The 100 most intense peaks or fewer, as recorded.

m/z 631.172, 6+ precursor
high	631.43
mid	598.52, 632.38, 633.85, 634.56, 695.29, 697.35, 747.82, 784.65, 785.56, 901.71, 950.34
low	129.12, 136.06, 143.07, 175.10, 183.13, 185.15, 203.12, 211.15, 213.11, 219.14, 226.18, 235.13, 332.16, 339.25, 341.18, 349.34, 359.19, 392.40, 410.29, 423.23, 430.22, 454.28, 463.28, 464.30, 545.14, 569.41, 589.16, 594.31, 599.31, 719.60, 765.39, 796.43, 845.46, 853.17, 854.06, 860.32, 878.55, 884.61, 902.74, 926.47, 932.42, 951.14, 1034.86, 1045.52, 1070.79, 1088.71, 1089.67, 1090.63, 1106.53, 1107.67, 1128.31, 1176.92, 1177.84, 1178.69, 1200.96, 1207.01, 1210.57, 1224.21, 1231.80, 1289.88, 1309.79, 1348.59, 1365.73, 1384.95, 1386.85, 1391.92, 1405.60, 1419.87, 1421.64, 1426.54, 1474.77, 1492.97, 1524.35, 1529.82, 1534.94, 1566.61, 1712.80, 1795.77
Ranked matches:
#1 HPDIYAVPIKAPKPDAGLPPHMSSRPPEPQKAPSR (99%)
Modifications: none | Elemental formula: C170H269N49O47S | Cleavages seen: 16 of 34 | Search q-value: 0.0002 | Source protein: Tight junction protein 2 (Tjp2, Q9Z0U1) | Position in protein: 1091-1125 | Measured neutral mass: 3780.988 Da
Identified fragments: 633.85: y17³⁺; 697.35: b6; 950.34: y17²⁺; 901.71: y16²⁺; 796.43: b7; 235.13: b2; 1088.71: y10-H2O; 765.39: y7-H2O; 853.17: y15²⁺; 1176.92: y22²⁺; 136.06: Imm-Y; 392.40: y7²⁺; 926.47: y26³⁺; 463.28: b4; 332.16: b3-H2O; 349.34: b6²⁺; 341.18: y3-H2O; 359.19: y3; 1070.79: y20²⁺; 175.10: y1; 430.22: y4; 1034.86: y19²⁺; 1107.67: y31³⁺; 1106.53: y10

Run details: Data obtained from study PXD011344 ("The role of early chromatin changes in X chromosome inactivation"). The sample was sourced from Mus musculus. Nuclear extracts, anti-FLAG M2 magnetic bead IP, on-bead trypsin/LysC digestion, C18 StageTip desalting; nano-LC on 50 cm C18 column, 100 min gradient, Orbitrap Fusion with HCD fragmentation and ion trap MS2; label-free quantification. Conditions of this sample: strain: TX1072 female embryonic stem cell line or derived clone; material: embryonic stem cell nuclear extract; extract: anti-FLAG immunoprecipitation, on-bead digest. Peptides were generated by digestion with trypsin. MS/MS on Orbitrap Fusion, fragmentation by HCD. Fragment tolerance: 0.5 m/z.